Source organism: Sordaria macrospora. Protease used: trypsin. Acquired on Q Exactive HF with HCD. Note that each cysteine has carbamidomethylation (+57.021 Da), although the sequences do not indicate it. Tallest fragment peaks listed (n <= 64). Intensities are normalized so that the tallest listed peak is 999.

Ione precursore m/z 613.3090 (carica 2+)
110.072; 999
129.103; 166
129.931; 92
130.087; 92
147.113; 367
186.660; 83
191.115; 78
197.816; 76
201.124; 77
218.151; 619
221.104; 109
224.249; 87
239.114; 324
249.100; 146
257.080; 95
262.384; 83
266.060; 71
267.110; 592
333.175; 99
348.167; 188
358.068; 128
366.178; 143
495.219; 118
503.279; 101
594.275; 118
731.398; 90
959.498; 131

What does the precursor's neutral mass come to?
Using (m/z − 1.00728) × 2, the mass is 1224.603 Da.

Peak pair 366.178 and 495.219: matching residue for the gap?
The two peaks differ by 129.041; this matches glutamate (E), residue mass 129.043.

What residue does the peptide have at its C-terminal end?
Lysine (K)

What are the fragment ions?
147.113 = y1 +K; 218.151 = y2 +A; 333.175 = y3 +D; 503.279 = y5 +GL; 731.398 = y7 +VE; 959.498 = y9 +VE; 267.110 = b2 +HE; 366.178 = b3 +V; 495.219 = b4 +E; 129.103 = y1-H2O; 130.087 = y1-NH3; 201.124 = y2-NH3; 249.100 = b2-H2O; 348.167 = b3-H2O; 239.114 = a2; 110.072 = Imm-H

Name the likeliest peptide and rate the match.
- HEVEVEGLDAK - 99%

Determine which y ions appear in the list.
y1, y2, y3, y5, y7 and y9.

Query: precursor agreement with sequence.
Calculated m/z: 613.3066; error: +3.9 ppm.

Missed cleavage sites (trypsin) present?
No missed sites.